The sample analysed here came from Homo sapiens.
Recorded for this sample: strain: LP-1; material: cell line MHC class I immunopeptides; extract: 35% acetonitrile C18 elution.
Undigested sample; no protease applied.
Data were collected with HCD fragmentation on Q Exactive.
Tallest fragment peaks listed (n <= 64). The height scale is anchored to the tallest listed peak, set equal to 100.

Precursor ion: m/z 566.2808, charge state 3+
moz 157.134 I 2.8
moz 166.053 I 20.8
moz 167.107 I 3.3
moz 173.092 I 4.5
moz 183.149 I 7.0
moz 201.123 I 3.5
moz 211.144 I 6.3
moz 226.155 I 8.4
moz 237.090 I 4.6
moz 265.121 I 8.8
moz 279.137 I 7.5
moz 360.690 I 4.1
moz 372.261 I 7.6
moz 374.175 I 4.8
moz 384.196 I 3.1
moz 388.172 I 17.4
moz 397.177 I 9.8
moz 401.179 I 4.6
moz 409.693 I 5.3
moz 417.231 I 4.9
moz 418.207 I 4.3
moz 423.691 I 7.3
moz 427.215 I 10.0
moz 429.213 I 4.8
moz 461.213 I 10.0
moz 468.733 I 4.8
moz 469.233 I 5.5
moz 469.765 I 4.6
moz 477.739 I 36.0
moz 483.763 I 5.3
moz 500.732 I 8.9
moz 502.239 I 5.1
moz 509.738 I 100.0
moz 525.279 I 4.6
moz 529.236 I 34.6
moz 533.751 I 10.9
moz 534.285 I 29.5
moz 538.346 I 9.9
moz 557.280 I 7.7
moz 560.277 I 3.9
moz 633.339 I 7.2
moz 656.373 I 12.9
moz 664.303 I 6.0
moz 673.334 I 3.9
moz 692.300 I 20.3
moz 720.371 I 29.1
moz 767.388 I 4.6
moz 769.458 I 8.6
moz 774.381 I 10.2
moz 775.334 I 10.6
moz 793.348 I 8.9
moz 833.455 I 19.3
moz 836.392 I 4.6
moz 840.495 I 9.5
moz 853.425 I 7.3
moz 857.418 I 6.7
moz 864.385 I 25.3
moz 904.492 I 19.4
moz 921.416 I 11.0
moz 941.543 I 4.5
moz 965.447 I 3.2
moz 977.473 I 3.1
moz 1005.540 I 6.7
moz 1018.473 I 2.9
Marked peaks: 265.121: b4^2, 360.690: y6^2, 372.261: y3, 388.172: b6-H2O^2, 397.177: b6^2, 401.179: b3, 417.231: y7^2, 423.691: b7-H2O^2, 529.236: b4, 560.277: precursor-H2O^3, 633.339: y5, 656.373: y6-CH4SO, 664.303: a5, 692.300: b5, 720.371: y6, 769.458: y7-CH4SO, 775.334: b6-H2O, 793.348: b6, 833.455: y7, 836.392: a7, 840.495: y8-CH4SO, 864.385: b7, 904.492: y8, 941.543: y9-CH4SO, 977.473: b8, 1005.540: y9
Top hit: RDEQYTALSNM[+15.9949]PKK
Confidence: 99%
Calculated mass: 1695.8250 Da
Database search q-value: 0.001
Protein: Leucyl-cystinyl aminopeptidase (LNPEP, Q9UIQ6)
Location: 321-334